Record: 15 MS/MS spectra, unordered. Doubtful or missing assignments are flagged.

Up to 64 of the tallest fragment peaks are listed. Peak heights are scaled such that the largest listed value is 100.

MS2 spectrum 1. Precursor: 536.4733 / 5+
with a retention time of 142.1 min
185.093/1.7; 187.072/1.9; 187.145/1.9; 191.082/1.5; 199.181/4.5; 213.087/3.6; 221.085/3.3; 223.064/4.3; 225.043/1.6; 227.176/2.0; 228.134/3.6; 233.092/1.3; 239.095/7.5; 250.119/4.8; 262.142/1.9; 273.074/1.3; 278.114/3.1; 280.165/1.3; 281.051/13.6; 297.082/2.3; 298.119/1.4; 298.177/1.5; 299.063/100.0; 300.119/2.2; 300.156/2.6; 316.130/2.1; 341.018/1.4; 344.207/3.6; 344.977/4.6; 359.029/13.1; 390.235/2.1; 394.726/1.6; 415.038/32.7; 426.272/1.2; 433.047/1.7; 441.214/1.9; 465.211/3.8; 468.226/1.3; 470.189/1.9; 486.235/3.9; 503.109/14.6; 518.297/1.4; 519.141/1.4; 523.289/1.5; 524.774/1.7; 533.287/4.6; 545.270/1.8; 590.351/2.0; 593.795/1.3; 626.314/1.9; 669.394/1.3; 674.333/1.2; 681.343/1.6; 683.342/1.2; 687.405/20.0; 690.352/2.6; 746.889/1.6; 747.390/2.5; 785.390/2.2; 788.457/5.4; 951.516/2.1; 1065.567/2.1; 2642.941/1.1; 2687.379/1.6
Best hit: GLEWIGEIDPNSSTINYTPSLKDK picked at isotope +1
Estimated confidence: 0.30
Other candidates: GLEWIGEINPDSSTINYTPSLKDK picked at isotope +1 - 0.30; GLEWIGEIN(deam)PNSSTINYTPSLKDK picked at isotope +1 - 0.15; GLEWIGEINPN(deam)SSTINYTPSLKDK picked at isotope +1 - 0.10
Explained peaks (first sequence): y2 (262.142) | y3 (390.235) | y5 (590.351) | y6 (687.405) | y6++ (344.207) | y7 (788.457) | y7++ (394.726) | y8 (951.516) | y9 (1065.567) | y9++ (533.287) | b3 (300.156) | b4 (486.235) | b7 (785.390) | y6-H2O (669.394) | y9-NH3++ (524.774) | b4-H2O (468.226)

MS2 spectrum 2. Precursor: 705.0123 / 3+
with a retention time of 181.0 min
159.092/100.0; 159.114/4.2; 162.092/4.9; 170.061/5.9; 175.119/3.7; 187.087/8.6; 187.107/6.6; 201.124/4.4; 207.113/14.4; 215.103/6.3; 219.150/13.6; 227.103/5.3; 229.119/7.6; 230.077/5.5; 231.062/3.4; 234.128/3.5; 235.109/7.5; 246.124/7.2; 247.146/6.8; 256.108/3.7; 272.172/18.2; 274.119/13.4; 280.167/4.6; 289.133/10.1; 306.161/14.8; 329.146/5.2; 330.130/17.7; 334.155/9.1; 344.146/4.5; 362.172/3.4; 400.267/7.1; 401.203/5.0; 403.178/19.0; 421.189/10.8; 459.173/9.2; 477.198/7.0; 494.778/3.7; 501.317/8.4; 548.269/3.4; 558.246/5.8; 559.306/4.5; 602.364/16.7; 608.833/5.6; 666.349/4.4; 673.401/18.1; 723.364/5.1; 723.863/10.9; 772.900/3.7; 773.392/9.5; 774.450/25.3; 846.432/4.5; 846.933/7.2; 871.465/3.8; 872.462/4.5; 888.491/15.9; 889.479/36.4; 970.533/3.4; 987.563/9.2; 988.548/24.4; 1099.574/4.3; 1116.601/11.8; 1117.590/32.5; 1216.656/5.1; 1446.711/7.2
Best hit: not identified

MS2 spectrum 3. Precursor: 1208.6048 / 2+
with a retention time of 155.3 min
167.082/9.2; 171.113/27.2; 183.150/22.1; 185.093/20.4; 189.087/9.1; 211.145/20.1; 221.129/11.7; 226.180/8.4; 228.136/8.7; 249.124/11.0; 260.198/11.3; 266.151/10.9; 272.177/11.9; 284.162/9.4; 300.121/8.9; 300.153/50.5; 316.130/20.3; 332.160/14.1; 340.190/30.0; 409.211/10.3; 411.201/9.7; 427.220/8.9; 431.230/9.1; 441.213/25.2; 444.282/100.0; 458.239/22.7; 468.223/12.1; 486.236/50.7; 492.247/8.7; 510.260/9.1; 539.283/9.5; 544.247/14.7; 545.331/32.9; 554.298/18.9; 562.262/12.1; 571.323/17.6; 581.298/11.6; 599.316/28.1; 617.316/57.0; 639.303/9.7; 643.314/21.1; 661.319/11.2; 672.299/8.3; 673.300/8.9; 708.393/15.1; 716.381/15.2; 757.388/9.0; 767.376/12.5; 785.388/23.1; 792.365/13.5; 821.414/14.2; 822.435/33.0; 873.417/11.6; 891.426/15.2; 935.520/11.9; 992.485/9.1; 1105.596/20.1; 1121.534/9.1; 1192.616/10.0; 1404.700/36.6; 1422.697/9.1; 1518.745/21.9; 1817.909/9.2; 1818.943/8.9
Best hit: GLEWIGEINPDSS(-h2o)TINYTPSLK
Estimated confidence: 0.50
Other candidates: GLEWIGEINPDSST(-h2o)INYTPSLK - 0.35; GLEWIGEINPDS(-h2o)STINYTPSLK - 0.05
The peaks do not settle the modification site.
Explained peaks (first sequence): y2 (260.198) | y4 (444.282) | y5 (545.331) | y6 (708.393) | y7 (822.435) | y8 (935.520) | y10 (1105.596) | y11 (1192.616) | y13 (1404.700) | y14 (1518.745) | y17 (1817.909) | b2 (171.113) | b3 (300.153) | b4 (486.236) | b5 (599.316) | b7 (785.388) | b4-H2O (468.223) | b7-H2O (767.376) | a4 (458.239) | a5 (571.323) | a7 (757.388) | internal PS-H2O (167.082) | internal PS (185.093) | internal IN (228.136) | internal S(-h2o)TI-H2O (266.151) | internal S(-h2o)TI (284.162) | internal PDS (300.121) | internal EW (316.130) | internal TINY (492.247)

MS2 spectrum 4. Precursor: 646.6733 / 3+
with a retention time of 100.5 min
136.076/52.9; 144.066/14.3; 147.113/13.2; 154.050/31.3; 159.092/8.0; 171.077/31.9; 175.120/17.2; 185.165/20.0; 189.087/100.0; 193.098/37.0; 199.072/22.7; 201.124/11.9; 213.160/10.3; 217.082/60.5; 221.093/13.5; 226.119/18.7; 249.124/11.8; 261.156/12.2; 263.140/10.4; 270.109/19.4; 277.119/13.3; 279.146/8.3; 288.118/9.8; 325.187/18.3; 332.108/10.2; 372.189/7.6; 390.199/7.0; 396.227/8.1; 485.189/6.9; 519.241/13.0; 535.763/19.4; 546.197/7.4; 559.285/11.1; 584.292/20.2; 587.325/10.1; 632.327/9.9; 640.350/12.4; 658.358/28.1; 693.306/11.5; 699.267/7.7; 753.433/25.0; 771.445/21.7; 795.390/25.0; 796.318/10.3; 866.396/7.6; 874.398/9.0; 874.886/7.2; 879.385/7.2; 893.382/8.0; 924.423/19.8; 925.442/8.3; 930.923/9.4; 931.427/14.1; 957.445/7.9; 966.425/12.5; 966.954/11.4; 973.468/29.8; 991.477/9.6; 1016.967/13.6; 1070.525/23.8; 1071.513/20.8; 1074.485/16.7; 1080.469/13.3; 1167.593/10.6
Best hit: APQVYVLPPPEEEMT(-h2o)KK
Estimated confidence: 0.10
Other candidates: APQVYVLPPPE(-h2o)EEMTKK - 0.10; APQVYVLPPPEEE(-h2o)MTKK - 0.05; APQVYVLPPPEE(-h2o)EMTKK - 0.05
The peaks do not settle the modification site.
Explained peaks (first sequence): y1 (147.113) | y8 (973.468) | y9 (1070.525) | y9++ (535.763) | y10 (1167.593) | y10++ (584.292) | b4 (396.227) | b5 (559.285) | b6 (658.358) | b7 (771.445) | y11-NH3++ (632.327) | b3-H2O (279.146) | b6-H2O (640.350) | b7-H2O (753.433) | internal PQV (325.187) | internal PEEE (485.189) | internal PQVYV (587.325) | internal PEEEMT(-h2o) (699.267) | imm. Y (136.076)

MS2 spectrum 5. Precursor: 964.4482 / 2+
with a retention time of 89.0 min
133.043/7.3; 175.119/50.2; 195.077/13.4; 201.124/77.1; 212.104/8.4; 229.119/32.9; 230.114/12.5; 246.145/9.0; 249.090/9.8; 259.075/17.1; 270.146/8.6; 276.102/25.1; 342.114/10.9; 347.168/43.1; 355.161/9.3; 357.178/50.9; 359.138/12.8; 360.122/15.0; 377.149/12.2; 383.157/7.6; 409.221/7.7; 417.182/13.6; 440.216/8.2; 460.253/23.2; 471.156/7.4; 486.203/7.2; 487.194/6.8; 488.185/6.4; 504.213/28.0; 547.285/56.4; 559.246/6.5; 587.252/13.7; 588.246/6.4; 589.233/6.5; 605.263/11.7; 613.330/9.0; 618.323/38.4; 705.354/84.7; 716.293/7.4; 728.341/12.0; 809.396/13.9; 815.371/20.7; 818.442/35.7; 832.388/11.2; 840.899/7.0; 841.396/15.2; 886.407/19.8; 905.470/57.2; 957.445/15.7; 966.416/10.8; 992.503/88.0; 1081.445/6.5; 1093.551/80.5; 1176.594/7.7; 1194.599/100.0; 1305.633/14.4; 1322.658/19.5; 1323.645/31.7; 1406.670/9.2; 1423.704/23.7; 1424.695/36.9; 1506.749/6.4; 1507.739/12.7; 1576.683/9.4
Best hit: DIQM(ox)TQ(deam)TTSSLSASLGDR
Estimated confidence: 0.98
Other candidates: none close
Explained peaks: y1 (175.119) | y3 (347.168) | y4 (460.253) | y5 (547.285) | y6 (618.323) | y7 (705.354) | y8 (818.442) | y9 (905.470) | y10 (992.503) | y11 (1093.551) | y12 (1194.599) | y13 (1323.645) | y14 (1424.695) | b2 (229.119) | b3 (357.178) | b4 (504.213) | b5 (605.263) | y12-H2O (1176.594) | y13-H2O (1305.633) | y14-H2O (1406.670) | y16-H2O++ (841.396) | b4-CH4SO (440.216) | b4-H2O (486.203) | b5-H2O (587.252) | b6-H2O (716.293) | a2 (201.124) | internal M(ox)T (249.090) | internal QM(ox) (276.102) | internal QM(ox)T-H2O (359.138) | internal QM(ox)T (377.149)

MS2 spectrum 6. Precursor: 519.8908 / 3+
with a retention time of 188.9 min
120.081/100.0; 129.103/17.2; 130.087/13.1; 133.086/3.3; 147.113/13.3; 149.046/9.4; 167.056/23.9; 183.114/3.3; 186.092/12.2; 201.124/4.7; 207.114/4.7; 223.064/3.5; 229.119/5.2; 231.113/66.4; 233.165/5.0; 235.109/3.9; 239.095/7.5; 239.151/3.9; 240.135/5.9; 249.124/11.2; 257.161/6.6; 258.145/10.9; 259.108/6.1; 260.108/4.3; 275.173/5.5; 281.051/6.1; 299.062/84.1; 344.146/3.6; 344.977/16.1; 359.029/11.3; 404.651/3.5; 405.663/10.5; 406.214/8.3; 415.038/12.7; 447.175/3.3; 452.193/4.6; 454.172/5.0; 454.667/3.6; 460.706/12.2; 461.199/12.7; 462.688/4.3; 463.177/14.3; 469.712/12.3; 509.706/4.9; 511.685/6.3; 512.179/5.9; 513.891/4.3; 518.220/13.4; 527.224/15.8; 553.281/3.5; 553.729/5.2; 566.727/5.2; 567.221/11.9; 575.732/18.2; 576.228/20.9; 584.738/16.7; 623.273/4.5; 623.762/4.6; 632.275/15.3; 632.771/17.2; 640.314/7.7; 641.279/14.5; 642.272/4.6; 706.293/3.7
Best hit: EFLDDLFSFMQK plus a calcium ion in place of two protons (+37.947 Da), site not determined
Estimated confidence: 0.90
Other candidates: none close
Explained peaks: y1 (147.113) | y2 (275.173) | y3 (406.214) | y4 (553.281) | y5 (640.314) | y8++ (527.224) | y9++ (584.738) | y10++ (641.279) | y1-H2O (129.103) | y1-NH3 (130.087) | y2-H2O (257.161) | y2-NH3 (258.145) | y8-H2O++ (518.220) | y9-H2O++ (575.732) | y9-NH3++ (576.228) | y10-H2O++ (632.275) | y10-NH3++ (632.771) | b2-H2O (259.108) | a2 (249.124) | precursor-H2O+++ (513.891) | internal LD-CO (201.124) | internal FS-CO (207.114) | internal LD (229.119) | internal FS (235.109) | internal MQ (260.108) | imm. F (120.081)

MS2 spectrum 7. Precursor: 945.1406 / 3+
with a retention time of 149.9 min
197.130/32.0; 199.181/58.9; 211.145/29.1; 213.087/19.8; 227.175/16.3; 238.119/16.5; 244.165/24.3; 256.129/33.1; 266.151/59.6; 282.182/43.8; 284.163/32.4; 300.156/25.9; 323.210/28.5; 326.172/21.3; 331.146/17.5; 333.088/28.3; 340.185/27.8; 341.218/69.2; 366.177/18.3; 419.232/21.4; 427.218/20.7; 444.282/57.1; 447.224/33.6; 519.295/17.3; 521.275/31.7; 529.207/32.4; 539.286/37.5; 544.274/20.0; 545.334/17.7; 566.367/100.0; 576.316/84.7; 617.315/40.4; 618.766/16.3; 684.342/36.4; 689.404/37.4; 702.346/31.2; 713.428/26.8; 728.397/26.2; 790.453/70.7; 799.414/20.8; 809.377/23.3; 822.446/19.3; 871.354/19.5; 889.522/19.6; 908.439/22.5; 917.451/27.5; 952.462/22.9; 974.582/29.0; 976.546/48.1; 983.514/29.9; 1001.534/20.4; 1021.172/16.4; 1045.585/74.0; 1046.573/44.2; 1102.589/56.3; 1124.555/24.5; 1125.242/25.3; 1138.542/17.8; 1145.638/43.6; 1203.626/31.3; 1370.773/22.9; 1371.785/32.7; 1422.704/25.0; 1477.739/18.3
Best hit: TTAPSVYPLAPVC(cam)GDTTGS(-h2o)SVTLGC(cam)LVK
Estimated confidence: 0.35
Other candidates: none close
Explained peaks: y4 (519.295) | y5 (576.316) | y6 (689.404) | y7 (790.453) | y8 (889.522) | y9 (976.546) | y10 (1045.585) | y11 (1102.589) | y12 (1203.626) | y19++ (952.462) | b10 (1001.534) | y18-NH3++ (908.439) | b3-H2O (256.129) | b6-H2O (539.286) | b7-H2O (702.346) | b8-H2O (799.414) | b10-H2O (983.514) | internal PLA (282.182) | internal LGC(cam) (331.146) | internal C(cam)GD (333.088) | internal PSVY (447.224) | internal PVC(cam)GD (529.207) | internal PSVYP (544.274)

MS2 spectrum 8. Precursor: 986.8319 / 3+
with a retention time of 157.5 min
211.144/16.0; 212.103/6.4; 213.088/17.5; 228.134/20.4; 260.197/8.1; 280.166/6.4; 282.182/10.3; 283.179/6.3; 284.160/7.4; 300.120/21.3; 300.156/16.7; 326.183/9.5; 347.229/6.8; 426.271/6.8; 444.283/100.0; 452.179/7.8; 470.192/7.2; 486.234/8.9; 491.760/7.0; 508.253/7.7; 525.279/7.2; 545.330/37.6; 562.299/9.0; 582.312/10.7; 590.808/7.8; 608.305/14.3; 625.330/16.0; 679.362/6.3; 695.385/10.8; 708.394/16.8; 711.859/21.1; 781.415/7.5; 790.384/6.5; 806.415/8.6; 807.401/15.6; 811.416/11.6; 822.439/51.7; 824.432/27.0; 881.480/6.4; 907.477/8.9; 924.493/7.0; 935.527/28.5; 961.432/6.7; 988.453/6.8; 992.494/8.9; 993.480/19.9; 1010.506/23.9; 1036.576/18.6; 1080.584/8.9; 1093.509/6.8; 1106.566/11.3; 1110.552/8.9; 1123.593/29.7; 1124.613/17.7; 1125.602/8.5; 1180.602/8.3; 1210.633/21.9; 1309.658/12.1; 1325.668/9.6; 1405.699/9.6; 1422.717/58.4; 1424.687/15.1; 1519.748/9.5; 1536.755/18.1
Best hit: QAPGK(carb)GLEWIGEINPDSSTINYTPSLK
Estimated confidence: 0.85
Other candidates: none close
Explained peaks: y2 (260.197) | y3 (347.229) | y4 (444.283) | y5 (545.330) | y6 (708.394) | y7 (822.439) | y8 (935.527) | y9 (1036.576) | y11 (1210.633) | y12 (1325.668) | b5 (525.279) | b7 (695.385) | b8 (824.432) | b9 (1010.506) | b10 (1123.593) | b10++ (562.299) | b11 (1180.602) | b11++ (590.808) | b12 (1309.658) | y4-H2O (426.271) | b5-NH3 (508.253) | b8-H2O (806.415) | b8-NH3 (807.401) | b9-H2O (992.494) | b9-NH3 (993.480) | b10-NH3 (1106.566) | b13-NH3 (1405.699) | b14-NH3 (1519.748) | internal NP (212.103) | internal PD (213.088) | internal IN (228.134) | internal PDS (300.120) | internal GLE (300.156) | internal PGK(carb) (326.183) | internal GLEW (486.234) | internal PGK(carb)GLE (625.330)

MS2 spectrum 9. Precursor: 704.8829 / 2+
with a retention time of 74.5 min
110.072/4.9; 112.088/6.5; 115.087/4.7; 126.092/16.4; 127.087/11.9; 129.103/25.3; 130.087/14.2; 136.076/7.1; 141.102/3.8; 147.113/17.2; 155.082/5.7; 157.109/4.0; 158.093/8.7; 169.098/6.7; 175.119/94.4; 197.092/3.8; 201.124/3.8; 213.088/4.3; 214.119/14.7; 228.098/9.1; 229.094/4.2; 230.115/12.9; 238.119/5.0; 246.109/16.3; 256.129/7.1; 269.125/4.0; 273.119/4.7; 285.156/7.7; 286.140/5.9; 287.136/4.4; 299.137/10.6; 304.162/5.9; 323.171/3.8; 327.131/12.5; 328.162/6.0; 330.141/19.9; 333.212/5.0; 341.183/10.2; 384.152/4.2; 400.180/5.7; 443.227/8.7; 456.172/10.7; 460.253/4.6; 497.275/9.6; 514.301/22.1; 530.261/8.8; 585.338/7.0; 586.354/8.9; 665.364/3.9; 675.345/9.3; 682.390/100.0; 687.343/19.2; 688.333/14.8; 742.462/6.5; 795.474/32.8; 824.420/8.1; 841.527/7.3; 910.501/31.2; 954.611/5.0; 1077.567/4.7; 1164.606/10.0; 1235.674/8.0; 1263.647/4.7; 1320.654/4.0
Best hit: VNNK(carb)DLPAPIER
Estimated confidence: 0.90
Other candidates: none close
Explained peaks: y1 (175.119) | y2 (304.162) | y4 (514.301) | y5 (585.338) | y6 (682.390) | y7 (795.474) | y8 (910.501) | b2 (214.119) | b3 (328.162) | y1-H2O (157.109) | y1-NH3 (158.093) | y2-NH3 (287.136) | y4-NH3 (497.275) | y6-NH3 (665.364) | b2-NH3 (197.092) | internal PA-CO (141.102) | internal PA (169.098) | internal NN (229.094) | imm. R-NH3 (112.088)

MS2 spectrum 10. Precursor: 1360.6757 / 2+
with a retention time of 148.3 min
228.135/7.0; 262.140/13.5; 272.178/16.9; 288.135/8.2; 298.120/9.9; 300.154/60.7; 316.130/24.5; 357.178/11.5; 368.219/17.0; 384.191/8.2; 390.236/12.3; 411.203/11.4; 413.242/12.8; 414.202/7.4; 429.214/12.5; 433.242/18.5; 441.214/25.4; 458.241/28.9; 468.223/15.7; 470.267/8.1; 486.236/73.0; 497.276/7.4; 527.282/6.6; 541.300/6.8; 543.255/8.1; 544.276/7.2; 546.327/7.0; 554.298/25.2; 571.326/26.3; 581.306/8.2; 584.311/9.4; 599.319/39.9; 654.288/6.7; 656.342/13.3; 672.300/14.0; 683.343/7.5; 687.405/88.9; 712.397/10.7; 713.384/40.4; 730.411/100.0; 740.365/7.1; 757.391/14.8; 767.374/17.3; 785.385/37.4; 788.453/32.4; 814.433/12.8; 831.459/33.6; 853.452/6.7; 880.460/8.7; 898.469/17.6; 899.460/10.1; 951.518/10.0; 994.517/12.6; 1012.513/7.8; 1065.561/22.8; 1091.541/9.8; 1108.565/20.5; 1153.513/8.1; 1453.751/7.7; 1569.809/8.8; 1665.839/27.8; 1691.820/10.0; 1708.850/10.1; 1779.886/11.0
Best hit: GLEWIGEINPDSSTINYTPSLK(carb)DK
Estimated confidence: 0.90
Other candidates: none close
Explained peaks: y2 (262.140) | y3 (433.242) | y4 (546.327) | y6 (730.411) | y7 (831.459) | y8 (994.517) | y9 (1108.565) | y15 (1708.850) | b3 (300.154) | b4 (486.236) | b5 (599.319) | b6 (656.342) | b7 (785.385) | b8 (898.469) | b9 (1012.513) | y6-H2O (712.397) | y6-NH3 (713.384) | y7-NH3 (814.433) | y13-NH3++ (740.365) | y15-NH3 (1691.820) | b4-H2O (468.223) | b5-H2O (581.306) | b7-H2O (767.374) | b8-H2O (880.460) | a4 (458.241) | a5 (571.326) | a7 (757.391) | internal IN (228.135) | internal EW-CO (288.135) | internal EW-H2O (298.120) | internal EW (316.130) | internal EIN (357.178) | internal LEW-H2O (411.203) | internal IGEI (413.242) | internal GEIN (414.202) | internal LEW (429.214)

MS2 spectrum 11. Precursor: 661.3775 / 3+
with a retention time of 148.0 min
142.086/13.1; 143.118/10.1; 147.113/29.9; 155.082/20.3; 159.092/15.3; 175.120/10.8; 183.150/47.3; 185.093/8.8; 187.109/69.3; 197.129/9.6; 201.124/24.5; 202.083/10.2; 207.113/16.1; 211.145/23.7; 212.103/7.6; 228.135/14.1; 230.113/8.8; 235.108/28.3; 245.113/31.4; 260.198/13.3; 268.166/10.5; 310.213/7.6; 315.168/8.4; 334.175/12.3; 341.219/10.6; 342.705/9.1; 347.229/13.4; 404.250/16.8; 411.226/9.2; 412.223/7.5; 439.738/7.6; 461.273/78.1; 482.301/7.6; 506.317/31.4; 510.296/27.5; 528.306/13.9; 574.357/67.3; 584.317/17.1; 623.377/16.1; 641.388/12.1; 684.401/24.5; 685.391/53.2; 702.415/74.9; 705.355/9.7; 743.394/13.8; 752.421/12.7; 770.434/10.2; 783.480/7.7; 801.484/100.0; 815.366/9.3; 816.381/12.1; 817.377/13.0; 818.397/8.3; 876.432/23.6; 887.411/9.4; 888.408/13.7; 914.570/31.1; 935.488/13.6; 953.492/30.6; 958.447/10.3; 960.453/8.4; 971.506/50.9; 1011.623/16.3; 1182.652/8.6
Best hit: EVK(cm)LLESGGPLVQLGGSLK
Estimated confidence: 0.70
Other candidates: none close
Explained peaks: y1 (147.113) | y2 (260.198) | y3 (347.229) | y4 (404.250) | y5 (461.273) | y6 (574.357) | y7 (702.415) | y8 (801.484) | y9 (914.570) | y10 (1011.623) | y10++ (506.317) | b4 (528.306) | b5 (641.388) | b6 (770.434) | b9 (971.506) | y7-H2O (684.401) | y7-NH3 (685.391) | y7-H2O++ (342.705) | y8-H2O (783.480) | b4-H2O (510.296) | b5-H2O (623.377) | b6-H2O (752.421) | b9-H2O (953.492) | a2 (201.124) | internal GP (155.082) | internal PL-CO (183.150) | internal SGG (202.083) | internal PL (211.145) | internal GGP (212.103) | internal VQ (228.135) | internal GPL (268.166) | internal PLV (310.213) | internal LGGS (315.168) | internal LVQ (341.219)

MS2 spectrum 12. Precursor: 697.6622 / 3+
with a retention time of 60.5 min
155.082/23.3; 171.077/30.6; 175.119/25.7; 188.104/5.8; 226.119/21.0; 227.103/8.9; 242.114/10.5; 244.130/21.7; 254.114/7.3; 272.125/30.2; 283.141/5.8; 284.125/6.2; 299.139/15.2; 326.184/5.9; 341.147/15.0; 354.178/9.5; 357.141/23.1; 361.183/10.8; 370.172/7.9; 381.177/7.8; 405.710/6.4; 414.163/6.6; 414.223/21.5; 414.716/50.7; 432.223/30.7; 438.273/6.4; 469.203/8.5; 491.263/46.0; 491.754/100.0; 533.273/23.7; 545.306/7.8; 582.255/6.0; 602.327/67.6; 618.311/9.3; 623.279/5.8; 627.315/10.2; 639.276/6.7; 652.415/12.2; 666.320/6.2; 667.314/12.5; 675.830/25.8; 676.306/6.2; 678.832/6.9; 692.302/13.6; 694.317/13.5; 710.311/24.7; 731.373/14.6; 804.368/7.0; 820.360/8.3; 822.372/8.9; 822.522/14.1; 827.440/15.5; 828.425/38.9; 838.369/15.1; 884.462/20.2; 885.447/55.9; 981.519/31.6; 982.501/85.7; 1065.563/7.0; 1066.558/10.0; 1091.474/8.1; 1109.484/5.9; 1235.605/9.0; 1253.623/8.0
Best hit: GSPGADGPAGSPGTPGPQ(deam)GIAGQ(deam)R
Estimated confidence: 0.98
Other candidates: none close
Explained peaks: y1 (175.119) | y3 (361.183) | y4 (432.223) | y5 (545.306) | y6 (602.327) | y7 (731.373) | y8 (828.425) | y8++ (414.716) | y9 (885.447) | y10 (982.501) | y10++ (491.754) | b3 (242.114) | b4 (299.139) | b5 (370.172) | b8 (639.276) | b9 (710.311) | b14 (1109.484) | y11-H2O++ (533.273) | b9-H2O (692.302) | b14-H2O (1091.474) | internal PG (155.082) | internal PGA (226.119) | internal PQ(deam) (227.103) | internal GPAG (283.141) | internal GPQ(deam) (284.125) | internal PGAD (341.147) | internal PGPQ(deam) (381.177)

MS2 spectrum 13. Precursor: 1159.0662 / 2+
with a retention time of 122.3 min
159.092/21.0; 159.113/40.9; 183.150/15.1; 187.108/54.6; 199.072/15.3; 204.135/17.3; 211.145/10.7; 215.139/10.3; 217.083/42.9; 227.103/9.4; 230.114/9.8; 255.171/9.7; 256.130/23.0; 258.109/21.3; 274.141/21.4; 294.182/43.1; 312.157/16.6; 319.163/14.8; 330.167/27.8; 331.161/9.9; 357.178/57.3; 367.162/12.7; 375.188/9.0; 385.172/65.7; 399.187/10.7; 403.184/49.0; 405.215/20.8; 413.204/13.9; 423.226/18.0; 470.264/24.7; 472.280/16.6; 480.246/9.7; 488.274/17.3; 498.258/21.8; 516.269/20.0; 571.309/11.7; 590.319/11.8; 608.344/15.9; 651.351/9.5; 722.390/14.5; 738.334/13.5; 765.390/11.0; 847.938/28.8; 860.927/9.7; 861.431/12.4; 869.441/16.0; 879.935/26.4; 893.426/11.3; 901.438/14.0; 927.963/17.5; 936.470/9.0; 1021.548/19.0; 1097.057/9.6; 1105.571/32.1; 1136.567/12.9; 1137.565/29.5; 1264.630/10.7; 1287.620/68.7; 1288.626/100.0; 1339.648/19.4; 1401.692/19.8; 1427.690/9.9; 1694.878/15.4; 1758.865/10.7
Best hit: unknown

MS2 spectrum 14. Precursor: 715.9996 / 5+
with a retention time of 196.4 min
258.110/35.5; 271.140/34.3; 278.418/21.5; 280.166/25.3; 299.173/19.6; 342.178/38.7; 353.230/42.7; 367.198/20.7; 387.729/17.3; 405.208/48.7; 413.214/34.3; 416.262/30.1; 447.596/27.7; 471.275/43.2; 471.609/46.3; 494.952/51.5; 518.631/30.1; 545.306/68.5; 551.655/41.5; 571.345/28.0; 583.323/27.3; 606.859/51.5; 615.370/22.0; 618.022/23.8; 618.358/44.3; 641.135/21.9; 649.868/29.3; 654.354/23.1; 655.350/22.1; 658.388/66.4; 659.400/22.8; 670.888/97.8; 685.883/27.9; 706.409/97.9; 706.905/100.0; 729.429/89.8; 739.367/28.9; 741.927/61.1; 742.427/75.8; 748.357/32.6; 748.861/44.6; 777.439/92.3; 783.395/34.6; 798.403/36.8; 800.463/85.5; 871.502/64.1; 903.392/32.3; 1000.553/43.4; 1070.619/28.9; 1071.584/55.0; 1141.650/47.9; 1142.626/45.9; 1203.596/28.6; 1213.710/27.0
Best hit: LPVSLAGHPVVAAQAAAVQAAAAQAAVAAQ(deam)AAALEQLR
Estimated confidence: 0.90
Other candidates: none close
Explained peaks: y3 (416.262) | y4 (545.306) | y5 (658.388) | y6 (729.429) | y7 (800.463) | y8 (871.502) | y9 (1000.553) | y10 (1071.584) | y11 (1142.626) | b12++ (571.345) | b13++ (606.859) | b14++ (670.888) | b15++ (706.409) | b16++ (741.927) | b17++ (777.439) | internal EQ (258.110) | internal AAQ (271.140) | internal AVQ (299.173) | internal AAQA (342.178) | b15++ 13C (706.905) | b16++ 13C (742.427)

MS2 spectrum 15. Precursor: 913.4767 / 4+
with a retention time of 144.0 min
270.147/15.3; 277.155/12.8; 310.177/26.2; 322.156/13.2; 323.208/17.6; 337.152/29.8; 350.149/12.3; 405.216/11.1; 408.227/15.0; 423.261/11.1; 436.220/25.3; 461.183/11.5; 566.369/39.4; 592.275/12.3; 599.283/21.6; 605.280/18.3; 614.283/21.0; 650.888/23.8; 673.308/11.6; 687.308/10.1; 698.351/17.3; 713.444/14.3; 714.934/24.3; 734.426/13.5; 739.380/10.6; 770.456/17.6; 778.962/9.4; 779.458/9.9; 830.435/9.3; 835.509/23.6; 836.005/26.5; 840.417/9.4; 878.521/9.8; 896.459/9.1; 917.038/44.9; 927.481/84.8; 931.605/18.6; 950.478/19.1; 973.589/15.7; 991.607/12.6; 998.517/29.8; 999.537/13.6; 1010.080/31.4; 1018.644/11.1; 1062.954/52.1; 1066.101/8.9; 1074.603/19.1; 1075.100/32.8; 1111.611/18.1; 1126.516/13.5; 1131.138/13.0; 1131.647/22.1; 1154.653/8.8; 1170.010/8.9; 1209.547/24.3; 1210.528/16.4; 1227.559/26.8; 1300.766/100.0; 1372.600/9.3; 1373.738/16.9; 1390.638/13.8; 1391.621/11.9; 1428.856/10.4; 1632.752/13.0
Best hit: SSQSIVHTNGNTYLEWYLQKPGQSPK(cm)LLIYK
Estimated confidence: 0.20
Other candidates: SSQSIVHTNGNTYLEWYLQK(cm)PGQSPKLLIYK - 0.15
The peaks do not settle the modification site.
Explained peaks (first sequence): y2 (310.177) | y3 (423.261) | y13++ (779.458) | y14++ (836.005) | y17++ (1075.100) | y18++ (1131.647) | b7 (739.380) | b8 (840.417) | y13-H2O++ (770.456) | y17-H2O++ (1066.101) | b12-NH3 (1209.547) | b12-NH3++ (605.280) | b13-NH3 (1372.600)

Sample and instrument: Enzyme: trypsin. Instrument and fragmentation method: Q Exactive HF, HCD.